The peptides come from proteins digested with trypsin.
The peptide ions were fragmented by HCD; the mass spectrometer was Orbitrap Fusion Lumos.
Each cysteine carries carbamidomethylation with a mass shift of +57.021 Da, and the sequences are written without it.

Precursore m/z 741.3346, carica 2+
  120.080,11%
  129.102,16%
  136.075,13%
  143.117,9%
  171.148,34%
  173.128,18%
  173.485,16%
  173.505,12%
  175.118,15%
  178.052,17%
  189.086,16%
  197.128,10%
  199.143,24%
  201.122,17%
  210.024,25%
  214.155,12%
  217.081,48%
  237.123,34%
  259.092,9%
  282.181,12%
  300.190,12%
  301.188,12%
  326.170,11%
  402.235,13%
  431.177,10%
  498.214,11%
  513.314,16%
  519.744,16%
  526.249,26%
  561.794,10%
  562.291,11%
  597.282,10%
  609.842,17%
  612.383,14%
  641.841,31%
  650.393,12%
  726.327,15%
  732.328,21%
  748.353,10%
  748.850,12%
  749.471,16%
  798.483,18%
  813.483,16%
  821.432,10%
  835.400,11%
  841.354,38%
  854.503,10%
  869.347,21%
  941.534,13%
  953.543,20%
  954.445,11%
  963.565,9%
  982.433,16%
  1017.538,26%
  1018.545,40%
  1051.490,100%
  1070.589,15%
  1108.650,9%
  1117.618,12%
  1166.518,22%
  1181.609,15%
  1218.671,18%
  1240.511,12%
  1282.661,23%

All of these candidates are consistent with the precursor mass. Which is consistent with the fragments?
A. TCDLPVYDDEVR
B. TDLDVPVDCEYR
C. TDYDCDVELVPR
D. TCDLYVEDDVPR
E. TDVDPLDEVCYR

E

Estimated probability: 0.99
Interpreted peaks: 136.075 = immonium Y | 175.118 = y1 | 189.086 = a2 | 217.081 = b2 | 326.170 = int. DPL | 431.177 = b4 | 498.214 = y3 | 526.249 = y8 2+ | 597.282 = y4 | 726.327 = y5 | 732.328 = precursor-H2O 2+ | 841.354 = y6 | 954.445 = y7 | 1051.490 = y8 | 1166.518 = y9